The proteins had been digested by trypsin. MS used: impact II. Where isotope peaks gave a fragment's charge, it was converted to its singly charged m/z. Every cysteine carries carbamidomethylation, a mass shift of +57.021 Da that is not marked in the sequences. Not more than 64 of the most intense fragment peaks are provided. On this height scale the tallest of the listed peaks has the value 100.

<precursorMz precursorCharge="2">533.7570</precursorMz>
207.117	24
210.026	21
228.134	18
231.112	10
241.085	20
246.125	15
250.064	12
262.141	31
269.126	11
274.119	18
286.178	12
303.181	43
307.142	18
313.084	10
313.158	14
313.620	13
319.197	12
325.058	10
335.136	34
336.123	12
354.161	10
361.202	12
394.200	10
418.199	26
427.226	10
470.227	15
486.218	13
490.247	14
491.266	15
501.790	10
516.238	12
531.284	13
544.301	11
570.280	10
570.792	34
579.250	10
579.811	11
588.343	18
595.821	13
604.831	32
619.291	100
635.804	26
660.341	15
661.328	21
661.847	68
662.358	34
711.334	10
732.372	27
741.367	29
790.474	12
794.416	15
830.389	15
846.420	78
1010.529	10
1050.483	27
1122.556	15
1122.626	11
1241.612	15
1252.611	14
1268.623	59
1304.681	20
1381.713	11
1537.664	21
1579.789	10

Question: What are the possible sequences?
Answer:
1) GYNIEEVDK	very strong, 99%

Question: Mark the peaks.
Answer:
- 262.141: y2
- 307.142: a3
- 335.136: b3
- 361.202: y3
- 486.218: int. NIEE
- 490.247: y4
- 619.291: y5
- 732.372: y6
- 846.420: y7